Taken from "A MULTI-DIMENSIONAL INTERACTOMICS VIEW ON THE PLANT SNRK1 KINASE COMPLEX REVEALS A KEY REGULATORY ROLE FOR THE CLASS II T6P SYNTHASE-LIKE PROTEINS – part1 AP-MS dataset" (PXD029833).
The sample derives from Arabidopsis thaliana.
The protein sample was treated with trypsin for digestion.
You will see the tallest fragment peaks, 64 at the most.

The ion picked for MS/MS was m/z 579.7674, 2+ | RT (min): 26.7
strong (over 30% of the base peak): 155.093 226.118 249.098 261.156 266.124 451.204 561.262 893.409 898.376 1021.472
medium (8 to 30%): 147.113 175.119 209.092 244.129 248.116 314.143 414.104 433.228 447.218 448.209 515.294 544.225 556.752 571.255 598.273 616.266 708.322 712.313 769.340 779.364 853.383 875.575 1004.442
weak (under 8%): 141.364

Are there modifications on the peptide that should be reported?
The answer is no.

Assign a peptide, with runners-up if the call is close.
HQNAFNGENK
How sure: high

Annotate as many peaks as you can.
| m/z | ion |
|---|---|
| 147.11 | y1 |
| 261.16 | y2 |
| 447.22 | y4 |
| 561.26 | y5 |
| 708.32 | y6 |
| 779.36 | y7 |
| 893.41 | y8 |
| 1021.47 | y9 |
| 266.12 | b2 |
| 451.20 | b4 |
| 598.27 | b5 |
| 712.31 | b6 |
| 769.34 | b7 |
| 898.38 | b8 |
| 244.13 | y2-NH3 |
| 1004.44 | y9-NH3 |
| 248.12 | b2-H2O |
| 249.10 | b2-NH3 |
| 571.26 | precursor-NH3++ |
| 314.14 | int. QNA |

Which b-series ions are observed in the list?
b2, b4, b5, b6, b7 and b8.

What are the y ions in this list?
y1, y2, y4, y5, y6, y7, y8 and y9.

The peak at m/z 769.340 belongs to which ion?
The peak at m/z 769.340 comes from b7, that is, the first 7 residues (HQNAFNG), charge 1+.